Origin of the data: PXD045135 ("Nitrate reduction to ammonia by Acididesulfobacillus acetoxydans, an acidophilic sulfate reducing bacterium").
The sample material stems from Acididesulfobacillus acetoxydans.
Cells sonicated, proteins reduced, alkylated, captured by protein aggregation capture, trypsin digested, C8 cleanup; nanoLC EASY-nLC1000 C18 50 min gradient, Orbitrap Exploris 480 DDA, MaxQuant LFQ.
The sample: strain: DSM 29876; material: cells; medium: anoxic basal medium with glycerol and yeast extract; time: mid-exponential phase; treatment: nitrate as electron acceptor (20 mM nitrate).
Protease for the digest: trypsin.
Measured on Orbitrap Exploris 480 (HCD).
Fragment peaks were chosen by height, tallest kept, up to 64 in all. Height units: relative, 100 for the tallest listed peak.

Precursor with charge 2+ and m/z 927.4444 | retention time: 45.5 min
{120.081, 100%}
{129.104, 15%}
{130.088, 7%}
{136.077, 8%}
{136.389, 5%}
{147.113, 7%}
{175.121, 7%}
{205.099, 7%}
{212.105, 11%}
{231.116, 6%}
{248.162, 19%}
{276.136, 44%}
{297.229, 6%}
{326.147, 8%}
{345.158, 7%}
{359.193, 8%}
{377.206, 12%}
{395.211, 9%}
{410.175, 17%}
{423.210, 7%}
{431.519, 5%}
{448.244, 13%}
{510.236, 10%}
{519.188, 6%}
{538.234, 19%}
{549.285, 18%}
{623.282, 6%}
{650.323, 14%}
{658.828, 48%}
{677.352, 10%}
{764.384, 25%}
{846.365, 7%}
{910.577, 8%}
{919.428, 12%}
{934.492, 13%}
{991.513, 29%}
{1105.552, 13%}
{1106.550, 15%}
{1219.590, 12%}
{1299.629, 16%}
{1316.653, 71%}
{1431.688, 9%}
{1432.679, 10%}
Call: AGFFDPNNGGLSQTAETK (99%)
Modified residues: none
Elemental formula: C80H120N22O29
Monoisotopic mass: 1852.8592 Da
Precursor mass error: +8.1 ppm
Specificity: one end was not made by the enzyme
Order not shown by the fragments: A1-F3, G10-L11
Ions assigned:
{120.081, 100%} [imm. F]
{129.104, 15%} [y1-H2O+]
{130.088, 7%} [y1-NH3+]
{136.077, 8%} [unknown]
{136.389, 5%} [unknown]
{147.113, 7%} [y1+]
{175.121, 7%} [unknown]
{205.099, 7%} [internal GF]
{212.105, 11%} [internal PN]
{231.116, 6%} [unknown]
{248.162, 19%} [y2+]
{276.136, 44%} [b3+]
{297.229, 6%} [unknown]
{326.147, 8%} [internal PNN]
{345.158, 7%} [unknown]
{359.193, 8%} [y3-H2O+]
{377.206, 12%} [y3+]
{395.211, 9%} [a4+]
{410.175, 17%} [internal FFD]
{423.210, 7%} [b4+]
{431.519, 5%} [unknown]
{448.244, 13%} [y4+]
{510.236, 10%} [a5+]
{519.188, 6%} [unknown]
{538.234, 19%} [b5+]
{549.285, 18%} [y5+]
{623.282, 6%} [unknown]
{650.323, 14%} [y13-NH3++]
{658.828, 48%} [y13++]
{677.352, 10%} [y6+]
{764.384, 25%} [y7+]
{846.365, 7%} [unknown]
{910.577, 8%} [unknown]
{919.428, 12%} [unknown]
{934.492, 13%} [y9+]
{991.513, 29%} [y10+]
{1105.552, 13%} [y11+]
{1106.550, 15%} [y11+ iso1]
{1219.590, 12%} [y12+]
{1299.629, 16%} [y13-NH3+]
{1316.653, 71%} [y13+]
{1431.688, 9%} [y14+]
{1432.679, 10%} [y14+ iso1]